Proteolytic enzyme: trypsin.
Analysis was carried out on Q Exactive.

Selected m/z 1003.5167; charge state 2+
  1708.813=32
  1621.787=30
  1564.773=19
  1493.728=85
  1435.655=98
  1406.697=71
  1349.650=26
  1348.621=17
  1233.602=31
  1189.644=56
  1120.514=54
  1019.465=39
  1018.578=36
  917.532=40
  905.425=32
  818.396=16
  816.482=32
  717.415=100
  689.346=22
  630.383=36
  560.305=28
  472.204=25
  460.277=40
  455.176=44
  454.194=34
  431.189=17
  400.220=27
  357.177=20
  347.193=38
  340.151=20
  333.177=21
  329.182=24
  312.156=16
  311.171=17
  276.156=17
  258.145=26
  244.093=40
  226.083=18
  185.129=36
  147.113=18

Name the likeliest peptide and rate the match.
IAISGASGC(cam)GNTTVSGLLAEK
Reliability: high

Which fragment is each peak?
717.415 -> y7, 1493.728 -> y15, 1406.697 -> y14, 1189.644 -> y12, 917.532 -> y9, 460.277 -> y4, 347.193 -> y3, 185.129 -> b2, 1018.578 -> y10, 630.383 -> y6, 1708.813 -> y18, 816.482 -> y8, 1621.787 -> y17, 258.145 -> y2-H2O, 329.182 -> y3-H2O, 1564.773 -> y16, 147.113 -> y1, 276.156 -> y2
Likely also present: QDIDVSDLTNSEENLGEK/2 at m/z 1003.47, with 244.093 -> b2, 333.177 -> y3, 357.177 -> b3, 472.204 -> b4, 560.305 -> y5, 689.346 -> y6, 818.396 -> y7, 905.425 -> y8, 1019.465 -> y9, 1120.514 -> y10, 1233.602 -> y11, 1348.621 -> y12, 1435.655 -> y13